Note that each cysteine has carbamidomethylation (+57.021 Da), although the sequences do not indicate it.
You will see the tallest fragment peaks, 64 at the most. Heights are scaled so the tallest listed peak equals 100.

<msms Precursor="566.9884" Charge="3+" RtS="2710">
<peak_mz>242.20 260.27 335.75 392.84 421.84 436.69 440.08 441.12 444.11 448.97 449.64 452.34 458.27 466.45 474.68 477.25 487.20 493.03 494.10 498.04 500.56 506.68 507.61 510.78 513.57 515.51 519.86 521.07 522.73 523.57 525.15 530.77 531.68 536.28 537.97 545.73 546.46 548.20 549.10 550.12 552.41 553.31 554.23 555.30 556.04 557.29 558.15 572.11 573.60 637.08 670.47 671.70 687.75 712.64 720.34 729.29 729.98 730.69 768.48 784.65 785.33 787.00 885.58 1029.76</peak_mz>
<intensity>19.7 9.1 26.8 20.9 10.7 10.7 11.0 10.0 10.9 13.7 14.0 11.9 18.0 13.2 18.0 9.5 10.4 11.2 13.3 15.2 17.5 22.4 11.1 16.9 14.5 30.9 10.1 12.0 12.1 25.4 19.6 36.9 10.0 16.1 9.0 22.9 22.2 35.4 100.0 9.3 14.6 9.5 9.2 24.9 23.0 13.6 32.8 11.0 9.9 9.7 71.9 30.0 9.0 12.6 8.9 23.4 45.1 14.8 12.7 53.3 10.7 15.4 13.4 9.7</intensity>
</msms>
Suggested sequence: LKPVDCTTNPTIVLK
Conf.: 0.99
Close rivals: nothing close
Monoisotopic mass: 1697.9386 Da; Mass error: +2.8 ppm; Intensity explained: 23%; Bonds covered: 6 of 14; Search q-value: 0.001; Observed mass: 1697.943 Da; Residues whose order the peaks leave open: L1-K2, P3-C6, P10-V13, L14-K15
Marked peaks:
| m/z | ion |
|---|---|
| 242.20 | b_2 |
| 260.27 | y_2 |
| 392.84 | y_7 2+ |
| 458.27 | b_8 2+ |
| 494.10 | y_9 2+ |
| 515.51 | b_9 2+ |
| 536.28 | b_5-NH3 |
| 573.60 | y_5 or y_10 2+ |
| 670.47 | y_6 |
| 720.34 | b_13 2+ or y_13-H2O 2+ |
| 784.65 | y_7 |
| 885.58 | y_8 |

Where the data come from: The peptides result from digestion with trypsin. For these measurements the instrument was LTQ Orbitrap Elite. Expect fragment mass errors of up to 0.5 m/z.